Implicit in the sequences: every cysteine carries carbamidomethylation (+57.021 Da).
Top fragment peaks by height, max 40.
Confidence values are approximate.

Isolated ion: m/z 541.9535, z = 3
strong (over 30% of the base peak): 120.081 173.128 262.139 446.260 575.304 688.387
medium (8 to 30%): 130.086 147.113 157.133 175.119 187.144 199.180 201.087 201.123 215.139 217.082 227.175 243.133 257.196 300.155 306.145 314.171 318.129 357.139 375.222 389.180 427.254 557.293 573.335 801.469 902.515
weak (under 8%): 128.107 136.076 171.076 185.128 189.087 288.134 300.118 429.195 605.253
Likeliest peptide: TVTDTGFTLLEALDK, 0.99
Intensity explained: 89%
Bond coverage: 9 of 14
Measured neutral mass: 1622.839 Da
Peak labels: 120.08 -> immonium F | 130.09 -> y1-NH3+ | 147.11 -> y1+ | 157.13 -> internal AL-CO | 173.13 -> a2+ | 185.13 -> internal AL | 187.14 -> internal TL-CO | 189.09 -> internal TD-CO | 199.18 -> internal LL-CO | 201.09 -> internal EA | 201.12 -> b2+ | 215.14 -> internal TL | 217.08 -> internal TD | 227.18 -> internal LL | 243.13 -> internal LE | 262.14 -> y2+ | 288.13 -> internal TGF-H2O | 300.12 -> internal TDT-H2O | 300.16 -> internal ALD | 306.15 -> internal TGF | 314.17 -> internal LEA | 318.13 -> internal TDT | 375.22 -> y3+ | 427.25 -> internal LLEA | 429.20 -> internal EALD | 446.26 -> y4+ | 557.29 -> y5-H2O+ | 575.30 -> y5+ | 688.39 -> y6+ | 801.47 -> y7+ | 902.52 -> y8+

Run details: Taxonomy: Schistosoma mansoni. The study maps the proteins of the esophagus and gut of adult Schistosoma mansoni to find vaccine candidates targeted by protective immunity. Dissected esophageal fragments and male heads were compared by shotgun proteomics with the posterior third of the male body, used as a reference proteome for relative quantification. The sample: material: male posterior third (back end); time: adult, 45 days after mouse infection; sex: male. Protease used: trypsin.